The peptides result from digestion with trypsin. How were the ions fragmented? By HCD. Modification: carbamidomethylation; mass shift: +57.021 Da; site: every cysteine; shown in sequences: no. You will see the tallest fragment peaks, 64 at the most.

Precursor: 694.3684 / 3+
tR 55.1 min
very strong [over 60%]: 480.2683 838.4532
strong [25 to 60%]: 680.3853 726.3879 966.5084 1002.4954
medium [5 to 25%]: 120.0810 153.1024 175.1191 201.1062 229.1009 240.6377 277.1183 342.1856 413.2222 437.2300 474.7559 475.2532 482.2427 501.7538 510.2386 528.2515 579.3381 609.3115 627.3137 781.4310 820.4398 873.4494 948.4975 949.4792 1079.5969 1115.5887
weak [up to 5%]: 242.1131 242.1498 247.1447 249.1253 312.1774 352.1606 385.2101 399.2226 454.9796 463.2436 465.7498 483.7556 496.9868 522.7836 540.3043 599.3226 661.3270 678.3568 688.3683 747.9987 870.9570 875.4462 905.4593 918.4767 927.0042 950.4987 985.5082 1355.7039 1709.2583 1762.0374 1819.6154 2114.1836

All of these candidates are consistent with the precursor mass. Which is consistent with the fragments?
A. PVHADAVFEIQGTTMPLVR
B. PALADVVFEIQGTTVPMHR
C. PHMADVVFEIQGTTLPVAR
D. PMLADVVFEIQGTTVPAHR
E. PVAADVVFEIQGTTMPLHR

Candidate D.

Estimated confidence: 99%
Fragment ions: 175.1191: y1+ +R; 312.1774: y2+ +H; 480.2683: y4+ +PA; 240.6377: y4++; 579.3381: y5+ +V; 680.3853: y6+ +T; 781.4310: y7+ +T; 838.4532: y8+ +G; 966.5084: y9+ +Q; 483.7556: y9++; 1079.5969: y10+ +I; 540.3043: y10++; 1355.7039: y12+ +FE; 678.3568: y12++; 927.0042: y17++; 229.1009: b2+ +PM; 342.1856: b3+ +L; 413.2222: b4+ +A; 528.2515: b5+ +D; 627.3137: b6+ +V; 726.3879: b7+ +V; 873.4494: b8+ +F; 1002.4954: b9+ +E; 1115.5887: b10+ +I; 463.2436: y4-NH3+; 820.4398: y8-H2O+; 948.4975: y9-H2O+; 949.4792: y9-NH3+; 474.7559: y9-H2O++; 475.2532: y9-NH3++; 918.4767: y17-NH3++; 510.2386: b5-H2O+; 609.3115: b6-H2O+; 201.1062: a2+; 599.3226: a6+; 688.3683: parent-H2O+++; 242.1498: int IQ; 247.1447: int VF; 249.1253: int FE-CO; 277.1183: int FE; 385.2101: int ADVV; 399.2226: int LADV; 120.0810: Imm-F